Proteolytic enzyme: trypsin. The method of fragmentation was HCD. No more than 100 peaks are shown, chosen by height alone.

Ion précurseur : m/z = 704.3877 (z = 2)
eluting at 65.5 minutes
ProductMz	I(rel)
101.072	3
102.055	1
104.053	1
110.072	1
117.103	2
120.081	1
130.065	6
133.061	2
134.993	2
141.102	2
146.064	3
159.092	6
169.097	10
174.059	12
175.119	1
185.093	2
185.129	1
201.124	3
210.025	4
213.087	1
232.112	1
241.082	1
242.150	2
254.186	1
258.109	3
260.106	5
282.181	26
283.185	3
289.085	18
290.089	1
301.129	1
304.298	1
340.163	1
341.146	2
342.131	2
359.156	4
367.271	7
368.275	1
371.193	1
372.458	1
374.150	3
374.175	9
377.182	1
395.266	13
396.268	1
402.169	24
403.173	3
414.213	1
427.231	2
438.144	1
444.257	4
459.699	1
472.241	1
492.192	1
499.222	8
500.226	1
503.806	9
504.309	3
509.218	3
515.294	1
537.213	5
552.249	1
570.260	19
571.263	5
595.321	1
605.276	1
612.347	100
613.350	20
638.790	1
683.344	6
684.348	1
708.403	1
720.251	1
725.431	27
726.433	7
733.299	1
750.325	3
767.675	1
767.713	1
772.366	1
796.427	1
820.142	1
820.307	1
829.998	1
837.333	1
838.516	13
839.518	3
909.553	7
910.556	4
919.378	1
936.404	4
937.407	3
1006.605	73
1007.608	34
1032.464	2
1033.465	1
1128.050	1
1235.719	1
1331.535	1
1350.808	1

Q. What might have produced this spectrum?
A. [+42.0106]-MDLPALLPAPTAR 99%

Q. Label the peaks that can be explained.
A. 104.053 [imm. M] | 141.102 [int PA-CO] | 146.064 [a1] | 169.097 [int PA] | 174.059 [b1] | 175.119 [y1] | 185.129 [int AL] | 282.181 [int LPA] | 283.185 [int LPA M+1] | 289.085 [b2] | 290.089 [b2 M+1] | 374.175 [a3] | 395.266 [int LPAL] | 396.268 [int LPAL M+1] | 402.169 [b3] | 403.173 [b3 M+1] | 427.231 [y4-NH3] | 444.257 [y4] | 499.222 [b4] | 500.226 [b4 M+1] | 503.806 [y10++] | 504.309 [y10++ M+1] | 515.294 [y5] | 552.249 [b5-H2O] | 570.260 [b5] | 571.263 [b5 M+1] | 595.321 [y6-NH3] | 612.347 [y6] | 613.350 [y6 M+1] | 683.344 [b6] | 684.348 [b6 M+1] | 708.403 [y7-NH3] | 725.431 [y7] | 726.433 [y7 M+1] | 796.427 [b7] | 838.516 [y8] | 839.518 [y8 M+1] | 909.553 [y9] | 910.556 [y9 M+1] | 1006.605 [y10] | 1007.608 [y10 M+1]

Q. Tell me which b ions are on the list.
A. b1, b2, b3, b4, b5, b6 and b7.

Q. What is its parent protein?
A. Zinc finger protein ZXDC (ZXDC, Q2QGD7), residues 1 to 13.

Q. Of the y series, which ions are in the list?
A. y1, y4, y5, y6, y7, y8, y9 and y10.

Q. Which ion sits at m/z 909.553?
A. The peak at m/z 909.553 is the ion y9, which here means the last 9 residues (ALLPAPTAR), charge 1+.